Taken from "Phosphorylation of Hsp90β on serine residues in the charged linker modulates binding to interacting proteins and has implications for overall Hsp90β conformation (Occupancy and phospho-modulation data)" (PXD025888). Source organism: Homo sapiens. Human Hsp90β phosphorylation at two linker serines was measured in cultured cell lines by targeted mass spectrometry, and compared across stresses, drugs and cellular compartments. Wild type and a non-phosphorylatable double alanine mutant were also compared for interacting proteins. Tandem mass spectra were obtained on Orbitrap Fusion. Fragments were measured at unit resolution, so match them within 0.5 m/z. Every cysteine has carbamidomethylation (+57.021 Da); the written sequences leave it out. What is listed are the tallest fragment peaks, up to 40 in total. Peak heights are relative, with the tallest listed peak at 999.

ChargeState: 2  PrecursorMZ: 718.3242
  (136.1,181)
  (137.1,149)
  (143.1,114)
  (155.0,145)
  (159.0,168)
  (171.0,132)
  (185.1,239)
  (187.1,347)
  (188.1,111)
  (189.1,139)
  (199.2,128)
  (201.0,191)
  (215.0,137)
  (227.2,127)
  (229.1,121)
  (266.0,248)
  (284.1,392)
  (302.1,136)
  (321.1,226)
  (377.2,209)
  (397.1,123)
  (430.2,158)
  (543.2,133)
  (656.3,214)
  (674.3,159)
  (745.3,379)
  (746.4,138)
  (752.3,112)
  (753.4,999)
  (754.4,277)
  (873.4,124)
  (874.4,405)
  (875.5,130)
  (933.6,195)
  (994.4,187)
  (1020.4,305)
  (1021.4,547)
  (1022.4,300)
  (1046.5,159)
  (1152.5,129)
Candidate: EGPMFEAMIMNR[+10.0083]
Confidence: high
Modifications: a heavy SILAC label on R12 | Chemical formula: C54[13C]6H96N12[15N]4O18S3 | Precursor mass error: +0.4 ppm | Matched intensity: 48% | Source protein: U2 snRNP-associated SURP motif-containing protein (U2SURP, O15042) | Protein positions: 441-452 | Measured neutral mass: 1434.634 Da | Residues whose order the peaks leave open: E1-G2, M10-N11
Explained peaks:
| m/z | ion |
|---|---|
| 159.0 | a2 |
| 185.1 | y1 |
| 187.1 | b2 |
| 266.0 | b3-18 |
| 284.1 | b3 |
| 397.1 | b4-18 |
| 430.2 | y3 |
| 543.2 | y4 |
| 656.3 | y5-18 |
| 674.3 | y5 |
| 745.3 | y6 |
| 746.4 | y6 13C |
| 874.4 | y7 |
| 875.5 | y7 13C |
| 1021.4 | y8 |
| 1022.4 | y8 13C |
| 1152.5 | y9 |